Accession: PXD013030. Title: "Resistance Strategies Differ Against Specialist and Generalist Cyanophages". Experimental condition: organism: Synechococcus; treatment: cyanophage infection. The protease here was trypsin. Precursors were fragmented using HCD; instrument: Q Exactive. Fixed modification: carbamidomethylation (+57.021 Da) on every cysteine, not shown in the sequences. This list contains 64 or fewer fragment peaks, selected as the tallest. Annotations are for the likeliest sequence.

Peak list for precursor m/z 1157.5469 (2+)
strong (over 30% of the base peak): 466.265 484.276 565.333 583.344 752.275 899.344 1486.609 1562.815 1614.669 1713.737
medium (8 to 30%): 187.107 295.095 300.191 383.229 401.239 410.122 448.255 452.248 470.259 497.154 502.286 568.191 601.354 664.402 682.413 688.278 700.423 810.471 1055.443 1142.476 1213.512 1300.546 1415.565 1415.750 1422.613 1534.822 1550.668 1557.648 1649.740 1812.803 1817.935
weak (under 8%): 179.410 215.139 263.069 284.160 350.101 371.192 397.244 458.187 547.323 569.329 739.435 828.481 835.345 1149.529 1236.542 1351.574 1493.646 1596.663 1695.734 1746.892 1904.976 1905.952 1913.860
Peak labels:
  1614.669 y16
  752.275 y7
  1713.737 y17
  583.344 b6-18
  1562.815 b16
  1486.609 y14
  899.344 y8
  484.276 b5-18
  1415.750 b15
  1300.546 y12
  1557.648 y15
  1550.668 y16-64
  1142.476 y10
  295.095 y2
  1817.935 b19
  1415.565 y13
  601.354 b6
  497.154 y4
  401.239 b4
  1649.740 y17-64
  682.413 b7-18
  1055.443 y9
  300.191 b3
  1812.803 y18
  187.107 b2
  1213.512 y11
  383.229 b4-18
  1534.822 a16
  410.122 y3
  700.423 b7
  688.278 y7-64
  1422.613 y14-64
  568.191 y5
  810.471 b9-18
  502.286 b5
  1913.860 y19
  1596.663 y16-18
  458.187 internal-PSASD
  1746.892 b18
  739.435 b8-18
  1351.574 y13-64
  1904.976 b20
  828.481 b9
  835.345 y8-64
  1493.646 y15-64
  263.069 internal-DM[Oxidation]
  350.101 internal-SDM[Oxidation]
  1236.542 y12-64
  1695.734 y17-18
  215.139 internal-IT
Candidates:
- SVITTVVGAADSASRFPSASDM[Oxidation]E [almost certain, 99%]
Mods: oxidation on M22
Calculated mass: 2313.0795 Da
Precursor mass error: -0.1 ppm
Share of listed intensity explained: 85%
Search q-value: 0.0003
Precursor neutral mass: 2313.079 Da
Order not fixed by the main ion series: S1-V2, P17-S18, M22-E23